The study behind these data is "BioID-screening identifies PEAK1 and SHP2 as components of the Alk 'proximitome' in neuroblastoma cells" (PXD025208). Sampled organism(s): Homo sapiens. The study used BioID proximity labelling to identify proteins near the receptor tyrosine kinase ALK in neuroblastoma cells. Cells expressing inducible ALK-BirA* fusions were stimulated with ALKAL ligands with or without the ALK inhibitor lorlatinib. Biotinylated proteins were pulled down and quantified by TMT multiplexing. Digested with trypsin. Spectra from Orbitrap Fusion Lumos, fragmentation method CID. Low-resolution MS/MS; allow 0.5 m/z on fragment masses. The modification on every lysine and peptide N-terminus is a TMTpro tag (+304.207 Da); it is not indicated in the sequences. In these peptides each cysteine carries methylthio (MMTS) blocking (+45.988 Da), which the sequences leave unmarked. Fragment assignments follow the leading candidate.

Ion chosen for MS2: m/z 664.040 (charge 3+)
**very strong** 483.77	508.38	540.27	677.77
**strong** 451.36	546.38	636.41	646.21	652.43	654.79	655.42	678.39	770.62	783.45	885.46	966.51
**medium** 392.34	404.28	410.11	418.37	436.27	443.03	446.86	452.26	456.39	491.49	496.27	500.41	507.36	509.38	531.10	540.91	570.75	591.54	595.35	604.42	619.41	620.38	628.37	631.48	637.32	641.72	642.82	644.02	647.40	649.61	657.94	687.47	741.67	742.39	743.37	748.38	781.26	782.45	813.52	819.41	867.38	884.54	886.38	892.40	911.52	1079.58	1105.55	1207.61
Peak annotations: 392.34 y4++, 436.27 b1, 451.36 y1, 452.26 y1 iso1, 456.39 y5++, 483.77 b6++, 508.38 y2, 509.38 y2 iso1, 540.27 b7++, 595.35 b8-H2O++, 604.42 b8++, 619.41 y3-NH3, 636.41 y3, 637.32 y3 iso1, 677.77 b9++, 748.38 b4, 770.62 b11++, 783.45 y4, 819.41 b5, 911.52 y5, 966.51 b6, 1079.58 b7, 1207.61 b8
Candidates:
1. MPSQAFLQFQGK (99%)
Mods: only the fixed ones
Theoretical neutral mass: 1989.1003 Da
Share of listed intensity explained: 52%
Bonds covered: 9 of 11
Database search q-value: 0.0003
Protein: Ral GTPase-activating protein subunit alpha-1 (RALGAPA1, Q6GYQ0)
Location: 596-607